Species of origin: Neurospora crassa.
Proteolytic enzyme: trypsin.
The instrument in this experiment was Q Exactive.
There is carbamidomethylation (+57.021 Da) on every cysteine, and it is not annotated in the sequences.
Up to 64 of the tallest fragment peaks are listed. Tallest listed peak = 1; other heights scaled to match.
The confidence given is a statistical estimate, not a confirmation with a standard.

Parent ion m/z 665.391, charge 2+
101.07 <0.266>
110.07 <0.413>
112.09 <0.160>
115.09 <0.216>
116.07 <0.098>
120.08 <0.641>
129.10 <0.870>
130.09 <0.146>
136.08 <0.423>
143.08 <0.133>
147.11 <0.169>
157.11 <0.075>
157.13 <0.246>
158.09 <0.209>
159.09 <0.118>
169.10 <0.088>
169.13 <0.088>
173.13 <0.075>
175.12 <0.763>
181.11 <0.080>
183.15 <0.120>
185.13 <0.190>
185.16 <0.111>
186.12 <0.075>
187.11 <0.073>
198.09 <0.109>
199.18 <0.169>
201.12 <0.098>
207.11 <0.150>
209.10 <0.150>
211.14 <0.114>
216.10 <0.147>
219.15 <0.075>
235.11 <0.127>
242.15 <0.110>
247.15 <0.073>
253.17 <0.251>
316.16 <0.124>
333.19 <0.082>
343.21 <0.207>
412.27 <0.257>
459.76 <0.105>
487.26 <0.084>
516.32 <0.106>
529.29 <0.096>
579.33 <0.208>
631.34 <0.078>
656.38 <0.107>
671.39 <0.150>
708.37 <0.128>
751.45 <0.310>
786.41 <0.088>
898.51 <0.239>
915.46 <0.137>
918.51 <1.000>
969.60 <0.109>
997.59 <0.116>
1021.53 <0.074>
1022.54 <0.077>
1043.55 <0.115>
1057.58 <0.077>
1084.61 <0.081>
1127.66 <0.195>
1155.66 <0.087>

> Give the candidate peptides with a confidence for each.
AALRPLQ[+0.9840]FVSAR
Assignment confidence: confident

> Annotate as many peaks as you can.
mz,ion
918.51,y8
175.12,y1
120.08,imm. F
751.45,b7
412.27,b4
157.13,int(AL-CO)
898.51,b8
115.09,a2
158.09,y1-NH3
579.33,y5
1127.66,a11
185.13,int(AL)
112.09,imm. R-NH3
143.08,b2
708.37,y6
316.16,y3-NH3
183.15,int(PL-CO)
997.59,b9
211.14,int(PL)
656.38,prec-H2O^2
459.76,y8^2
529.29,y9-NH3^2
169.10,int(VS-H2O)
1155.66,b11
487.26,int(PLQ[+0.9840]F)
333.19,y3
1084.61,b10
1057.58,y9-NH3
157.11,y1-H2O
219.15,int(FV-CO)
187.11,int(VS)
247.15,int(FV)